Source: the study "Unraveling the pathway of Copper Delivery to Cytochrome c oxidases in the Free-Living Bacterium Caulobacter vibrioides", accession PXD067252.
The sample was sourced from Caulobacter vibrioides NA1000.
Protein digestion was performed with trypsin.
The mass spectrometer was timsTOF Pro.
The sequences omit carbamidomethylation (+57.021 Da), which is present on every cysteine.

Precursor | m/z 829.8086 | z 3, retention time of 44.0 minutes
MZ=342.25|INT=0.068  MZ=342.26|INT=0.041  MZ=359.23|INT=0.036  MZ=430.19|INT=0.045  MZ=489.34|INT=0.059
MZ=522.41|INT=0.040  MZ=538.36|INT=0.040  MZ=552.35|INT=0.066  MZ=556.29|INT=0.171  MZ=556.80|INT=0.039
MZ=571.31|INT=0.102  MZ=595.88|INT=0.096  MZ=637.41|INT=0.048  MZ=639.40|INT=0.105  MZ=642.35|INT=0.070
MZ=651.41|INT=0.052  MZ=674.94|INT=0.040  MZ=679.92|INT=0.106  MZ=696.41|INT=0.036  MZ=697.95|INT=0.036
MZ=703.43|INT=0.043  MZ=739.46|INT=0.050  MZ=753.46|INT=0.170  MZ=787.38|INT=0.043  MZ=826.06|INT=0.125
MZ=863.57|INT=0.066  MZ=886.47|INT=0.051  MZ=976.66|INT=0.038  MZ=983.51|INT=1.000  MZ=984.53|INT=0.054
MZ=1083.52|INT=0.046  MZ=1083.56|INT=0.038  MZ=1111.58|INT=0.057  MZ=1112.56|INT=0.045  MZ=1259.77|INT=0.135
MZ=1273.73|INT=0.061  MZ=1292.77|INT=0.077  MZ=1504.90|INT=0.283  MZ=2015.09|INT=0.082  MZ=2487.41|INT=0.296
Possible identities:
#1 VLKPGGVLVLVDSVQPVDTPDLAR (0.99)
Molecular formula: C112H191N29O34 | Calculated mass: 2486.4108 Da | Precursor error: -2.8 ppm | Matched intensity: 68% | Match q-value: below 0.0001 | Organism: Caulobacter vibrioides | Observed mass: 2486.404 Da
Peak annotations:
- y3, 359.23
- b11^2, 538.36
- b6, 552.35
- y10^2, 556.29
- y5, 571.31
- b12^2, 595.88
- b13^2, 639.40
- b7, 651.41
- b14-H2O^2, 679.92
- y7, 787.38
- b9, 863.57
- y8, 886.47
- b10, 976.66
- y9, 983.51
- y10, 1111.58
- b13-H2O, 1259.77
- b15, 1504.90
- parent, 2487.41